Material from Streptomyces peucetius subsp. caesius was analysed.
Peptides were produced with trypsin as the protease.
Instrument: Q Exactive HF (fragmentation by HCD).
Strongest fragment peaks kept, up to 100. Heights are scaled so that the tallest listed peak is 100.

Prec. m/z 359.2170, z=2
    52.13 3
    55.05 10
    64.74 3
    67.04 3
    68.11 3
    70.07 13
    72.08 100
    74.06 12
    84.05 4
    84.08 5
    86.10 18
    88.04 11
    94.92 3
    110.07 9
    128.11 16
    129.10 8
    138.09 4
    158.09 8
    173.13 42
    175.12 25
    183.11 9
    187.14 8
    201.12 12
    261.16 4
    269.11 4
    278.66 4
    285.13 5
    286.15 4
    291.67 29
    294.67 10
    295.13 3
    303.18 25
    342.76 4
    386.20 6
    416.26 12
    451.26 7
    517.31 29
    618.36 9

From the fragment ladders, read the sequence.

The 2+ precursor ion, m/z 359.2170, has neutral mass 716.419 Da.

y-ion ladder, read starting at the C-terminus, from H2O plus a proton (19.018):
y1 175.12: +156.10 = R
y ion 303.18: +128.06 = a gap (could be Q, or A + G, in either order)
y ion 416.26: +113.08 = L/I
y ion 517.31: +101.05 = T
y ion 618.36: +101.05 = T
Last y ion to whole peptide (MH+): 99.07 = V

The steps fix VTTL[128.06 Da]R, where a mass stands for residues that they leave open. Leu and Ile weigh the same, so both are written L.

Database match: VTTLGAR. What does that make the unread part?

128.06 Da is GA, whose residues add up to 128.059.
Peptide mass: 716.418 Da (calculated).

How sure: 99%
Labelled peaks:
175.12 → y(1)
303.18 → y(3)
416.26 → y(4)
517.31 → y(5)
618.36 → y(6)
201.12 → b(2)
158.09 → y(1)-NH3
286.15 → y(3)-NH3
183.11 → b(2)-H2O
173.13 → a(2)
72.08 → immonium V
74.06 → immonium T
86.10 → immonium L/I